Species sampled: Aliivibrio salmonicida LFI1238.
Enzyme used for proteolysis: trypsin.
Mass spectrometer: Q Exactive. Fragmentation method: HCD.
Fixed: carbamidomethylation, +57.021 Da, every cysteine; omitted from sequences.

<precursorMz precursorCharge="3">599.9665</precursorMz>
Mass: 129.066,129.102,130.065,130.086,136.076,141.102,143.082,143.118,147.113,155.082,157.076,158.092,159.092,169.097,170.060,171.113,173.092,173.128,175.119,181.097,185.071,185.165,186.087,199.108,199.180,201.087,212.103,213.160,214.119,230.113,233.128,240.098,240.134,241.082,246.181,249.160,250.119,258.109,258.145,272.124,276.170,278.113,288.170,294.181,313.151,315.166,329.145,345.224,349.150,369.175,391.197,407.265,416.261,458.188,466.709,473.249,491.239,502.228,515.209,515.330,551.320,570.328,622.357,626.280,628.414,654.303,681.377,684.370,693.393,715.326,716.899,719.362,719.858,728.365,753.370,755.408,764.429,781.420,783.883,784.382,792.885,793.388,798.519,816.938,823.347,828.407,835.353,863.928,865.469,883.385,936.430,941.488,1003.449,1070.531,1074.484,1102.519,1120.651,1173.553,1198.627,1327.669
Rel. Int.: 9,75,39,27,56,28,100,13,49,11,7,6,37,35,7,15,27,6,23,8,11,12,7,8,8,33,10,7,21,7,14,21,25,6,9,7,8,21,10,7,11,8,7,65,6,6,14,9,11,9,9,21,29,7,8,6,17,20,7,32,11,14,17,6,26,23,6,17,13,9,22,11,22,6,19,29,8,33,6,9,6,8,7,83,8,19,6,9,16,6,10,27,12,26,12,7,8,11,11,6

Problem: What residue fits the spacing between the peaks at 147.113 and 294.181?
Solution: That is a gap of 147.068, so it matches phenylalanine (F) (residue mass 147.068).

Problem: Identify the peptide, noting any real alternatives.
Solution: AAAEQEKEWANYLFK
Reliability: 99%
Not ruled out: none close

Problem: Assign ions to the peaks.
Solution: y1-H2O at 129.102; y1-NH3 at 130.086; immonium Y at 136.076; b2 at 143.082; y1 at 147.113; immonium W at 159.092; b3 at 214.119; internal AAE at 272.124; y2-H2O at 276.170; y2 at 294.181; internal AEQ at 329.145; internal ANY at 349.150; internal NYL at 391.197; y3 at 407.265; internal AEQE at 458.188; y4 at 570.328; y5 at 684.370; y11-H2O^2+ at 719.362; y11-NH3^2+ at 719.858; y6 at 755.408; y12-H2O^2+ at 783.883; y12-NH3^2+ at 784.382; y12^2+ at 792.885; y12^2+ iso1 at 793.388; y13^2+ at 828.407; y14^2+ at 863.928; y7 at 941.488; y8 at 1070.531; y9 at 1198.627; y10 at 1327.669

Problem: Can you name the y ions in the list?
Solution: y1, y2, y3, y4, y5, y6, y7, y8, y9, y10, y12, y13 and y14.

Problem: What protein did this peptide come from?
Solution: ribonucleoside-diphosphate reductase (nrdB, B6EN44), residues 279 to 293.

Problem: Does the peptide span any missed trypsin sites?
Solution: 1 altogether: after K7.